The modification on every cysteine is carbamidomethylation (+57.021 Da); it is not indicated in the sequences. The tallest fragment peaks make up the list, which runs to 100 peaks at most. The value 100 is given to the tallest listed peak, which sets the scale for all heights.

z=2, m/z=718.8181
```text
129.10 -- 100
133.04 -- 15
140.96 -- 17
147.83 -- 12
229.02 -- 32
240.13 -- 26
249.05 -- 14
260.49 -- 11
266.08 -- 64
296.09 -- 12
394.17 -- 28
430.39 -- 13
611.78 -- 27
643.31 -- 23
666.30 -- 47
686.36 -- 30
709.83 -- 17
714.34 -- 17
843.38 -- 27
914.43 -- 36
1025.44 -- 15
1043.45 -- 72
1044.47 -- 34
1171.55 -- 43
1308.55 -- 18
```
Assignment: KGGEAAEAEAEKCS
Match probability: 99%
Modifications: only the fixed ones | Explained intensity: 56% | Backbone bonds with an ion: 8 of 13 | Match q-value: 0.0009 | Precursor neutral mass: 1435.622 Da | Order taken from the database: G2-E7
Ion assignments: 266.08 (y2); 394.17 (y3); 1308.55 (y13); 643.31 (b7); 714.34 (b8); 843.38 (b9); 914.43 (b10); 1043.45 (b11); 1171.55 (b12); 666.30 (b13 2+); 1025.44 (b11-H2O); 709.83 (prec-H2O 2+); 133.04 (immonium C(cam))

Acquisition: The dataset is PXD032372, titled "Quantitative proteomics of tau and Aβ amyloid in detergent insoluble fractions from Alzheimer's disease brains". Species sampled: Homo sapiens. Conditions of this sample: material: frontal cortex; clinical group: Alzheimer's disease. Proteolytic enzyme: Lys-N. Instrument used: Orbitrap Eclipse. Fragmentation used: HCD.